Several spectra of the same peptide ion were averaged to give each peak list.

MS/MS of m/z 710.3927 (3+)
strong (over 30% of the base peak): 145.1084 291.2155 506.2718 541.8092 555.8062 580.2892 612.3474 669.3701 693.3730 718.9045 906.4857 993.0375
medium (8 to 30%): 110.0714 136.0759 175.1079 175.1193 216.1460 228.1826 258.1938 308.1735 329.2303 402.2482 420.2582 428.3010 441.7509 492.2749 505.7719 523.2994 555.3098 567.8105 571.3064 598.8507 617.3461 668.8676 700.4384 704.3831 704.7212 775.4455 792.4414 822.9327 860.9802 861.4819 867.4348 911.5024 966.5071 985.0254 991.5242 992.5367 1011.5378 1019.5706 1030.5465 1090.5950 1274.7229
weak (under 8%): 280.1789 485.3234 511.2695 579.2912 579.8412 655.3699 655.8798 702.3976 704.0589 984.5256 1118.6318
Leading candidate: [iTRAQ4plex]-YTSNK[iTRAQ4plex]EVINVLC[Carbamidomethyl]EK[iTRAQ4plex]
Reliability: 99%
Mods: an iTRAQ 4-plex tag on the N-terminus, an iTRAQ 4-plex tag on K5, carbamidomethylation on C12 and an iTRAQ 4-plex tag on K14; Theoretical neutral mass: 2128.1564 Da; Intensity explained: 66%; Protein's organism: Plasmodium falciparum; Order not shown by the fragments: S3-K5
Assignments:
291.2155 y1
420.2582 y2
580.2892 y3
693.3730 y4
792.4414 y5
906.4857 y6
1019.5706 y7
1118.6318 y8
860.9802 y12 2+
911.5024 y13 2+
308.1735 b1
441.7509 b5 2+
1011.5378 b6
506.2718 b6 2+
555.8062 b7 2+
612.3474 b8 2+
669.3701 b9 2+
718.9045 b10 2+
775.4455 b11 2+
402.2482 y2-H2O
280.1789 a1
704.7212 precursor-NH3 3+
136.0759 imm. Y
145.1084 whole tag
861.4819 y12 2+ iso1

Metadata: Sample from Plasmodium falciparum. The technique used to fragment the peptides was HCD.